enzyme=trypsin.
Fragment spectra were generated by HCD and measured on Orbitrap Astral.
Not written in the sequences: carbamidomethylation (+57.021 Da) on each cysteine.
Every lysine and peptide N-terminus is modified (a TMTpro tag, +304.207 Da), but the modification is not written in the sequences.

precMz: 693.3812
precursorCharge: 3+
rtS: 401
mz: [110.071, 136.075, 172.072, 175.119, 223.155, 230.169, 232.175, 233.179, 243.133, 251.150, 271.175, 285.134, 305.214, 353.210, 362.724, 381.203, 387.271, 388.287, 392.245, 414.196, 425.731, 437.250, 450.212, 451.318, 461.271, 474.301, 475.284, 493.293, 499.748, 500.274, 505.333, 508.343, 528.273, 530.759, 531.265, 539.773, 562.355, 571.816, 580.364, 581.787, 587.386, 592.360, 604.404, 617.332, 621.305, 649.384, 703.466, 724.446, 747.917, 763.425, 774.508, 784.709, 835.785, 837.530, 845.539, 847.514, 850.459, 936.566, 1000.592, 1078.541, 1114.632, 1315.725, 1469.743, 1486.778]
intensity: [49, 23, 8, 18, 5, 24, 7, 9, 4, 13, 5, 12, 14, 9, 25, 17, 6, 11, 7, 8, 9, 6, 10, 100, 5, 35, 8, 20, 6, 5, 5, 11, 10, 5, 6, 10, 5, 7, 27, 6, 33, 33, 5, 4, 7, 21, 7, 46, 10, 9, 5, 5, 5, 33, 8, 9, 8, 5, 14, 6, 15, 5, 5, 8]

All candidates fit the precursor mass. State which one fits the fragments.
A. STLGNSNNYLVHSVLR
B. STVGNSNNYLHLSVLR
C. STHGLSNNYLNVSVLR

The answer is STVGNSNNYLHLSVLR, option B. Ion types: b and y; matched: 5 for A, 17 for B and 5 for C.

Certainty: firm
Annotation:
- y1+ +R, 175.119
- y3+ +VL, 387.271
- y4+ +S, 474.301
- y5+ +L, 587.386
- y6+ +H, 724.446
- y6++, 362.724
- y7+ +L, 837.530
- y8+ +Y, 1000.592
- y9+ +N, 1114.632
- y13+, 1486.778
- b1+ +S, 392.245
- b2+ +T, 493.293
- b3+ +V, 592.360
- b4+ +G, 649.384
- b5+ +N, 763.425
- b6+ +S, 850.459
- b8+ +NN, 1078.541
- y2-NH3+, 271.175
- y13-NH3+, 1469.743
- b2-H2O+, 475.284
- internal-GN, 172.072
- internal-LH-CO, 223.155
- internal-LH, 251.150
- internal-HLSV, 437.250
- imm(H), 110.071
- imm(Y), 136.075
- intact tag, 305.214